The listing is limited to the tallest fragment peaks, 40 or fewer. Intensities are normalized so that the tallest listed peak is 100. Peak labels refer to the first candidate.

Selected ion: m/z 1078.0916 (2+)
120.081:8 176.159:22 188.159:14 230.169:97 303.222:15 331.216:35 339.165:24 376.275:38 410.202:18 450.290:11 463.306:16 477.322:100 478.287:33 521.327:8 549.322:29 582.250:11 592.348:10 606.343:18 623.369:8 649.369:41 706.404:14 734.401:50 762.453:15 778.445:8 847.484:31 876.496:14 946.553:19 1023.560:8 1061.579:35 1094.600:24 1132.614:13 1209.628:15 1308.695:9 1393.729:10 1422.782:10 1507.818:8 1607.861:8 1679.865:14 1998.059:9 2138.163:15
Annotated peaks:
  376.275 y1 +K[+229.1629]
  477.322 y2 +T
  592.348 y3 +D
  649.369 y4 +G
  762.453 y5 +I
  876.496 y6 +N
  1023.560 y7 +F
  1094.600 y8 +A
  1209.628 y9 +D
  1308.695 y10 +V
  331.216 b1 +[+229.1629]-T
  478.287 b2 +F
  549.322 b3 +A
  606.343 b4 +G
  734.401 b5 +Q
  847.484 b6 +L
  946.553 b7 +V
  1061.579 b8 +D
  1132.614 b9 +A
  1393.729 b11 +FN
  303.222 a1
  450.290 a2
  521.327 a3
  706.404 a5
  120.081 imm F
  230.169 tag ion
Sequence: [+229.1629]-TFAGQLVDAFNIGDTK[+229.1629]
How sure: confident
PTMs: a TMT 6/10/11-plex tag on the N-terminus and a TMT 6/10/11-plex tag on K16 | Monoisotopic mass: 2154.1727 Da | Mass error: -1.9 ppm | Explained intensity: 79% | Bond coverage: 15 of 15 | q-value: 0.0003 | Order not fixed by the main ion series: none

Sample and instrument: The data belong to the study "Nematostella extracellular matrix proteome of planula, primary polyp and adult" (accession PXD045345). This one is from Nematostella vectensis. The digestion used trypsin. Mass spectrometer used: Q Exactive.